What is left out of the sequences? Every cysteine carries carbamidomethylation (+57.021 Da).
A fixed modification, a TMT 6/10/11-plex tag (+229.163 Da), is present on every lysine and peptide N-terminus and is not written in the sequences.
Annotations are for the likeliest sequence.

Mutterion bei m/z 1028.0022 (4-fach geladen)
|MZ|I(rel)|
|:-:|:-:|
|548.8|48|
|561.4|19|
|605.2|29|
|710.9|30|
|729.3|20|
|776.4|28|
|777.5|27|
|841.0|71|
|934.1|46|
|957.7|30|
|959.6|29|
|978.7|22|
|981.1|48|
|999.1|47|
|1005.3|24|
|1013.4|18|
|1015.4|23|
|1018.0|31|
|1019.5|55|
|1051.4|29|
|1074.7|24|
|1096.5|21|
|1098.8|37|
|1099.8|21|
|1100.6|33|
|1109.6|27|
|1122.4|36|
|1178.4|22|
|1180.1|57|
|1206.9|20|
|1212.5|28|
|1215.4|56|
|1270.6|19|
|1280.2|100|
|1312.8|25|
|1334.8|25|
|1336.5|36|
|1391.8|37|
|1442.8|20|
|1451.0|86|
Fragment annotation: y5 561.4, y13 1442.8, y17²⁺ 957.7, y18²⁺ 1015.4, y22²⁺ 1215.4, y24²⁺ 1336.5, y26²⁺ 1451.0, y27³⁺ 1005.3, b5 729.3, b7 959.6, b8 1096.5, b8²⁺ 548.8, b9²⁺ 605.2, b12²⁺ 776.4, b13²⁺ 841.0, b18²⁺ 1098.8, y23-H2O²⁺ 1270.6, y19³⁺ or b11-H2O²⁺ 710.9, b15²⁺ or y25³⁺ 934.1, y20²⁺ or b28³⁺ 1122.4, b20²⁺ or b31³⁺ 1212.5
Proposed peptide: EIGEATEHLTQLEADLTDVQDENFNANHALSGLER - 0.90
PTMs: only the fixed ones
Chemical formula: C171[13C]4H275N48[15N]O65
Monoisotopic mass: 4107.9824 Da
Share of listed intensity explained: 52%
Bonds covered: 11 of 34
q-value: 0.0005
Protein match: Laminin subunit beta-2 (LAMB2, P55268)
Residues: 1268-1302

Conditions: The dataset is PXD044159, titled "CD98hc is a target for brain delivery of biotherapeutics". Species: Homo sapiens. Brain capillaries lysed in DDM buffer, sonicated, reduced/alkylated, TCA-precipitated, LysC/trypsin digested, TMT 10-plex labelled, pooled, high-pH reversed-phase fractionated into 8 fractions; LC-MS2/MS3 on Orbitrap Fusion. enzyme=trypsin. The fragmentation method was CID, and the measurements were made on Orbitrap Fusion. Fragment tolerance: 0.5 m/z.